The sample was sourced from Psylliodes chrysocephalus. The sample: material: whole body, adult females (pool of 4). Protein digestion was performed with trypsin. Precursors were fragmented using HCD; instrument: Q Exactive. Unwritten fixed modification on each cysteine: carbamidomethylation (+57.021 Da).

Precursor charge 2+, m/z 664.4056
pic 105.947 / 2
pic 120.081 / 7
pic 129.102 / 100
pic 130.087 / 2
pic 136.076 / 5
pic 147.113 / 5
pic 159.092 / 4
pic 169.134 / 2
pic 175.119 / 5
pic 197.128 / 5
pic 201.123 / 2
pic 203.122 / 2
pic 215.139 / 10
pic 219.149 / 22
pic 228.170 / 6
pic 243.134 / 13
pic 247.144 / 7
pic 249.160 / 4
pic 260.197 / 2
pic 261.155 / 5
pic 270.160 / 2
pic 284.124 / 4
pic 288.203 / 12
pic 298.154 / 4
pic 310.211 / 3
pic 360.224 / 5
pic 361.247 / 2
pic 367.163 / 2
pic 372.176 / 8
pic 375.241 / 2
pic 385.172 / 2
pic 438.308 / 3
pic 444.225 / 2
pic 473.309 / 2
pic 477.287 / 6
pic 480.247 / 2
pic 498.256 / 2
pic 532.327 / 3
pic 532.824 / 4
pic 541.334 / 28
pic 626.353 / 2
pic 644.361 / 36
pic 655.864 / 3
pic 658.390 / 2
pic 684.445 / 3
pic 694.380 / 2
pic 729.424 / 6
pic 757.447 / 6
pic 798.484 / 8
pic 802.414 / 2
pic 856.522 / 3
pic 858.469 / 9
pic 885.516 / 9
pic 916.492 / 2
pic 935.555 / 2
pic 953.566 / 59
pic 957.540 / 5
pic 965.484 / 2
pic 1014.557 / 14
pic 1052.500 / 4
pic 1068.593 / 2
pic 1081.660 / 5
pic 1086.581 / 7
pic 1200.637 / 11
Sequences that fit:
1. FVKPVIPGETLK | 0.99
Modified residues: none | Formula: C64H106N14O16 | Calculated monoisotopic mass: 1326.7911 Da | Precursor mass error: +4.2 ppm | Backbone bonds with an ion: 8 of 11 | From protein: Peroxisomal multifunctional enzyme type 2 (PSYICH_LOCUS8535, A0A9P0GF57) | Measured neutral mass: 1326.797 Da
Assigned peaks: F immonium (120.081); y1-18 (129.102); y1-17 (130.087); y1 (147.113); internal-PV-28 (169.134); internal-PV (197.128); internal-TL (215.139); a2 (219.149); internal-VK (228.170); b2 (247.144); y2 (260.197); internal-PGE (284.124); internal-PVI (310.211); y3 (361.247); b3 (375.241); internal-PGET (385.172); internal-KPVI (438.308); y9^2 (477.287); internal-PGETL (498.256); y10-18^2 (532.327); y10-17^2 (532.824); y10^2 (541.334); y6-18 (626.353); y6 (644.361); b6 (684.445); y7 (757.447); y8 (856.522); y9-18 (935.555); y9 (953.566); y10 (1081.660)
Probably co-isolated: LEEVEANAIVGGK, charge 2, m/z 664.86; its peaks: b2 (243.134); y3 (261.155); y4 (360.224); b3 (372.176); y5 (473.309); y7 (658.390); y8 (729.424); y9 (858.469); y10 (957.540); y11 (1086.581)